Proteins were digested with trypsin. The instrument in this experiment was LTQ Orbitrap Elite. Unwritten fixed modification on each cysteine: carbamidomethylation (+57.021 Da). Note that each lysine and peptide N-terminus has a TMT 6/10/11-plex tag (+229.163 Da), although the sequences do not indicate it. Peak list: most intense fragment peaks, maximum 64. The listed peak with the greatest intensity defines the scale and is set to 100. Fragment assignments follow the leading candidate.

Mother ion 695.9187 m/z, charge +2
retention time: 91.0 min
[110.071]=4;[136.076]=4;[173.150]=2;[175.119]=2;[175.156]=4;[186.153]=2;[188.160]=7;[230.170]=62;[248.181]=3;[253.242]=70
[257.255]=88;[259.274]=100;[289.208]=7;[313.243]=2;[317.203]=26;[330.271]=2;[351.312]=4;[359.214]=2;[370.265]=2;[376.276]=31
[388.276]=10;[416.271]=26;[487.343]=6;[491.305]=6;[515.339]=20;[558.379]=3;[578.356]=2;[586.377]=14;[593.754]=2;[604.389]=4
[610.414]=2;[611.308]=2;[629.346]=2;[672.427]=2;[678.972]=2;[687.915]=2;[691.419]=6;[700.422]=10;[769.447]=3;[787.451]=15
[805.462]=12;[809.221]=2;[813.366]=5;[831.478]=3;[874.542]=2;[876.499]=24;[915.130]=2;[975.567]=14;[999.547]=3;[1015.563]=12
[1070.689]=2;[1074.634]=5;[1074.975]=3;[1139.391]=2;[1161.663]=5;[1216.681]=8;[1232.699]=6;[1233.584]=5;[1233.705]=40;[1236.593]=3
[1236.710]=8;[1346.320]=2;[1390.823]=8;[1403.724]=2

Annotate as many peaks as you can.
230.170 [whole tag], 289.208 [a1], 317.203 [b1], 376.276 [y1], 388.276 [a2], 416.271 [b2], 487.343 [a3], 491.305 [y2], 515.339 [b3], 558.379 [a4], 586.377 [b4], 604.389 [y3], 672.427 [a5], 691.419 [y4], 700.422 [b5], 769.447 [b6-H2O], 787.451 [b6], 805.462 [y5], 876.499 [y6], 975.567 [y7], 1015.563 [b8], 1074.634 [y8], 1390.823 [p]

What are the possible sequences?
1. SVVANSLDK: confident, 99%

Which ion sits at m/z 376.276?
m/z 376.276: y1, the last residue (K), charge 1+.

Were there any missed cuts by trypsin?
Zero missed sites.

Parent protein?
UDP-glucuronosyltransferase (MGAL_10B065556, A0A8B6BL29), residues 77 to 85.

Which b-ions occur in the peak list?
b1, b2, b3, b4, b5, b6 and b8.